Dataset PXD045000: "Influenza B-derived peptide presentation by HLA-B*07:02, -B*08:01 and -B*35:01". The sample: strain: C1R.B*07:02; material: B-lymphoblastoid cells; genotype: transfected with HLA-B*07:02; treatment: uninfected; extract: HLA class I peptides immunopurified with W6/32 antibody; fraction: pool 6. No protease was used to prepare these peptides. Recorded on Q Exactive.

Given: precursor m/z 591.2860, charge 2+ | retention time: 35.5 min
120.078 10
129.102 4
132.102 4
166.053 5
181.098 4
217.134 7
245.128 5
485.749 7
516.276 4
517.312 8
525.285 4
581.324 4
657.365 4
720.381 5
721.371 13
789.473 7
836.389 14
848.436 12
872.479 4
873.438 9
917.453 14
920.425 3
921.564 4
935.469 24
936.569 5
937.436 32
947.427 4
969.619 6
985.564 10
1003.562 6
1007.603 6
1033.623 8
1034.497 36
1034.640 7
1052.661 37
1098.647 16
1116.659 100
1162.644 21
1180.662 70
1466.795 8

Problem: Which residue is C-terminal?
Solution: The residue is methionine (M).

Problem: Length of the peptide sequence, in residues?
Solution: 10 amino acid residues.

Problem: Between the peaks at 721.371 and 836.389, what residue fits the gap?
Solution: Subtraction gives 115.018, which matches the residue mass of aspartate (D) (115.027).

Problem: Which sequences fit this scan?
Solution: FPTDTRLNAM(ox), 99%

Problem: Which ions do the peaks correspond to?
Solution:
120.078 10 imm F
129.102 4 unknown
132.102 4 unknown
166.053 5 y1
181.098 4 unknown
217.134 7 a2
245.128 5 b2
485.749 7 unknown
516.276 4 unknown
517.312 8 unknown
525.285 4 unknown
581.324 4 unknown
657.365 4 y6-CH4SO
720.381 5 unknown
721.371 13 y6
789.473 7 unknown
836.389 14 y7
848.436 12 unknown
872.479 4 unknown
873.438 9 y8-CH4SO
917.453 14 unknown
920.425 3 y8-NH3
921.564 4 unknown
935.469 24 unknown
936.569 5 unknown
937.436 32 y8
947.427 4 unknown
969.619 6 unknown
985.564 10 unknown
1003.562 6 unknown
1007.603 6 unknown
1033.623 8 unknown
1034.497 36 y9
1034.640 7 unknown
1052.661 37 unknown
1098.647 16 unknown
1116.659 100 unknown
1162.644 21 unknown
1180.662 70 unknown
1466.795 8 unknown

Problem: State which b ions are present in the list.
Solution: b2.

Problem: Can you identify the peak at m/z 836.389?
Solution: The peak at m/z 836.389 is the ion y7, which here means the last 7 residues (DTRLNAM), charge 1+.

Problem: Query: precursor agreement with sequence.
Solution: Compared with the calculated m/z (591.2846), the error amounts to +2.4 ppm.